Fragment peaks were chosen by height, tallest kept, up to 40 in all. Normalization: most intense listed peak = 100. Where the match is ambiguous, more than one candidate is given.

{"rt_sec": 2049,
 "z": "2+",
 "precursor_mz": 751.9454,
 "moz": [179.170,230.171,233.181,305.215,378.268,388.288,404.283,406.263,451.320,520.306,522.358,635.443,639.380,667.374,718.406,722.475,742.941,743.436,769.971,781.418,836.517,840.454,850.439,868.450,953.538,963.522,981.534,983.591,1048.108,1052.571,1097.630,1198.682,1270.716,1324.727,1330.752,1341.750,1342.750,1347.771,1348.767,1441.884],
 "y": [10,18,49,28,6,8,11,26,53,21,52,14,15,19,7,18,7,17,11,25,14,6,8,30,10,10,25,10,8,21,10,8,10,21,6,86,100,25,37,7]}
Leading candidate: [TMTpro]-TNFNSIAK[TMTpro] [near certain]
Calculated monoisotopic mass: 1501.8750 Da | Precursor mass error: +0.8 ppm | From protein: sn-1-specific diacylglycerol lipase ABHD11 (ABHD11, Q8NFV4) | Position in protein: 71-78 | Taxon: Homo sapiens
Peak annotations: 451.320 -> y1; 522.358 -> y2; 868.450 -> b5; 305.215 -> tag ion; 406.263 -> b1; 781.418 -> b4; 981.534 -> b6; 520.306 -> b2; 1052.571 -> b7; 667.374 -> b3; 722.475 -> y4; 743.436 -> precursor-NH3++; 639.380 -> a3; 836.517 -> y5; 635.443 -> y3; 953.538 -> a6; 1097.630 -> y7; 963.522 -> b6-H2O; 983.591 -> y6; 850.439 -> b5-H2O; 742.941 -> precursor-H2O++; 840.454 -> a5; 378.268 -> a1

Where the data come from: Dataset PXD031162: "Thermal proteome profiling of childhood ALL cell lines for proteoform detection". This one is from Homo sapiens. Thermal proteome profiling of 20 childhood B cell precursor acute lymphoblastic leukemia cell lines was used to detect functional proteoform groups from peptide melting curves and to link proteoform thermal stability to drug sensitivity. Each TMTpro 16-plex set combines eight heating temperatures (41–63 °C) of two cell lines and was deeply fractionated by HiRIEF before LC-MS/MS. Experimental condition: material: cells; health: childhood B cell precursor acute lymphoblastic leukemia; extract: soluble protein after heat treatment; fraction: 57. The proteins had been digested by trypsin. These are HCD spectra acquired on Q Exactive HF.